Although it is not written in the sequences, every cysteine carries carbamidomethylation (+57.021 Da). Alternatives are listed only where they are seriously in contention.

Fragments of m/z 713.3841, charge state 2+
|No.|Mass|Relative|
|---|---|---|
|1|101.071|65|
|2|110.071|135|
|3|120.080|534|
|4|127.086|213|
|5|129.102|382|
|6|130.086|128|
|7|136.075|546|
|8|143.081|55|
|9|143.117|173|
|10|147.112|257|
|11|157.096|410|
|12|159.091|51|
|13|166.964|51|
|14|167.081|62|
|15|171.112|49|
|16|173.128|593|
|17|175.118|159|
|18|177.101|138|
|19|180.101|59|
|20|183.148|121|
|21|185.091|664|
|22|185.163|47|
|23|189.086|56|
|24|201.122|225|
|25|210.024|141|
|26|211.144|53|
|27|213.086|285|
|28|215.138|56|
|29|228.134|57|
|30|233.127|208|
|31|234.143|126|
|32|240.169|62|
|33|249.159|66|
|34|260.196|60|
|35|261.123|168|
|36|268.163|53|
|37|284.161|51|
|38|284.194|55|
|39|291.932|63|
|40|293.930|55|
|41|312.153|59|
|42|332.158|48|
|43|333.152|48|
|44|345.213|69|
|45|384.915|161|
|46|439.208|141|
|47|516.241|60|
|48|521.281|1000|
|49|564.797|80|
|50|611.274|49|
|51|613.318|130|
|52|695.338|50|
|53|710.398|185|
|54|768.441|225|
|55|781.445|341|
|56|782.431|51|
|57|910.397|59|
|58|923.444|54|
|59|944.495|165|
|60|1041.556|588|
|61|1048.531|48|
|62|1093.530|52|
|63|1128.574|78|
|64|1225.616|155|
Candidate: SLPSPYAYSLLSK
Probability correct: 99%
Modifications: none
Error: -1.0 ppm
Explained intensity: 63%
Bond coverage: 8 of 12
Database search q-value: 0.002
Species: Dictyostelium discoideum
Measured neutral mass: 1424.754 Da
Order not fixed by the main ion series: S1-L2, Y8-L11
Peak assignments: 521.28 = y9 2+; 185.09 = int PS; 173.13 = a2; 1041.56 = y9; 136.08 = imm. Y; 157.10 = int PS-CO; 129.10 = y1-H2O; 781.45 = y7; 147.11 = y1; 201.12 = b2; 233.13 = int PY-CO; 710.40 = y6; 261.12 = int PY; 944.50 = y8; 613.32 = y11 2+; 130.09 = y1-NH3; 234.14 = y2; 183.15 = int LP-CO; 564.80 = y10 2+; 1128.57 = y10; 167.08 = int PS-H2O; 516.24 = int PSPYA; 211.14 = int LP; 695.34 = int PYAYSL; 332.16 = int PYA

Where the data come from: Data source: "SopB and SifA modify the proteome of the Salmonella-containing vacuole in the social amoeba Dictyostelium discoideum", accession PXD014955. The study covers Dictyostelium discoideum and Salmonella enterica subsp. enterica serovar Typhimurium str. 14028S. Digest: trypsin. The spectra come from Q Exactive, and fragmentation was by HCD.